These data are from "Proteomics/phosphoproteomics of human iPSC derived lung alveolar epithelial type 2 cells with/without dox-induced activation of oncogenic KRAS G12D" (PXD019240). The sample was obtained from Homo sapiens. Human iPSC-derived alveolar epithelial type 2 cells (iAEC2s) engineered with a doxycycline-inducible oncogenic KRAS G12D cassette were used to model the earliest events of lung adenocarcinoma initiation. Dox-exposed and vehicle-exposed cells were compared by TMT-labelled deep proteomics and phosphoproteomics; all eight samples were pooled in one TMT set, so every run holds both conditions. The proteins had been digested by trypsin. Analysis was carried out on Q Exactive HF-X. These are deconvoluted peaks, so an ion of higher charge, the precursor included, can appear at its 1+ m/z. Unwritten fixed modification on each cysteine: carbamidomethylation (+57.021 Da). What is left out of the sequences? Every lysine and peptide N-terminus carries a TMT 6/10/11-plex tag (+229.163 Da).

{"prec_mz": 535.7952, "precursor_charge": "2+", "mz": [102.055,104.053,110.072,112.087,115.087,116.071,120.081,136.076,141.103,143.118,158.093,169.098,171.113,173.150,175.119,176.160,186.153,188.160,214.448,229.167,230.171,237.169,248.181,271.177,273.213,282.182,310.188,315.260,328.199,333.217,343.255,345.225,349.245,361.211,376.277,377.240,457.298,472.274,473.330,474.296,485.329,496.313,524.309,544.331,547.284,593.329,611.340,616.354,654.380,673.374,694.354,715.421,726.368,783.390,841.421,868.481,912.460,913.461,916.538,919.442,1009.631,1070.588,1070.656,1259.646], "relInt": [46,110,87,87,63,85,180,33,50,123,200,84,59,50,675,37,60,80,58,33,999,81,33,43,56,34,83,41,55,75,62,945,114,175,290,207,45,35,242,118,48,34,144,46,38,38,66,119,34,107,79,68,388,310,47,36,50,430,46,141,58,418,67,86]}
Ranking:
1. FFSDGLR | more likely than not
Observed mass: 1069.576 Da
Ion assignments: 230.171: tag ion; 345.225: y3; 175.119: y1; 1070.588: p; 726.368: b4; 783.390: b5; 377.240: b1; 158.093: y1-NH3; 120.081: F immonium; 524.309: b2; 349.245: a1; 112.087: R-NH3 immonium; 694.354: y6; 611.340: b3; 328.199: y3-NH3; 271.177: y2-NH3; 547.284: y5; 593.329: b3-H2O; 496.313: a2